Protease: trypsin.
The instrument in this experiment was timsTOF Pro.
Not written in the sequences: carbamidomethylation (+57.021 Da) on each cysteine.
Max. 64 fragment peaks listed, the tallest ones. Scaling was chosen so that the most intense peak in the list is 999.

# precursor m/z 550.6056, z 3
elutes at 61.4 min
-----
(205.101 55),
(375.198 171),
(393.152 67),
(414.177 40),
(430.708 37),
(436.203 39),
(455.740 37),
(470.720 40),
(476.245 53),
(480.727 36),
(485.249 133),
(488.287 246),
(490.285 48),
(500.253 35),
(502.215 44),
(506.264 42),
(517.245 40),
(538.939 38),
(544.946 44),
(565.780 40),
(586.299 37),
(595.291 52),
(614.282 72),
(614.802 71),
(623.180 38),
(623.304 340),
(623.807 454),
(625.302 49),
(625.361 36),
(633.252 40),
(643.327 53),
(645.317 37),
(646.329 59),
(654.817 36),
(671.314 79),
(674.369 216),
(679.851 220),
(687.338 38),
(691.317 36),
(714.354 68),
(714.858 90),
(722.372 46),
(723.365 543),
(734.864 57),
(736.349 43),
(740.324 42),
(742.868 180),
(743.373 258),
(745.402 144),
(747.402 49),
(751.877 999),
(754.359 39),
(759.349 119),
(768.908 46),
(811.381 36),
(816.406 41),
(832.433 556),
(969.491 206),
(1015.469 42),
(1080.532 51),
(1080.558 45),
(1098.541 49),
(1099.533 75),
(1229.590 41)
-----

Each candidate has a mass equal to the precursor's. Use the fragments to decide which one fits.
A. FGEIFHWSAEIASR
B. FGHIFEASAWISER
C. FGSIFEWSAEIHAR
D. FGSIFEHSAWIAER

FGSIFEHSAWIAER, listed as D. Matched ions (b and y): 2 for A, 3 for B, 7 for C and 12 for D.

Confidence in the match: almost certain
Identified fragments:
375.20 y3+
414.18 FEH internal
476.25 y8-H2O++
485.25 y8++
488.29 y4+
500.25 WIAE internal
614.80 y10-NH3++
623.30 y10++
623.81 y10++ M+1
674.37 y5+
679.85 y11++
714.35 y12-H2O++
714.86 y12-NH3++
723.37 y12++
742.87 y13-H2O++
743.37 y13-NH3++
745.40 y6+
751.88 y13++
832.43 y7+
969.49 y8+
1080.53 y9-H2O+
1098.54 y9+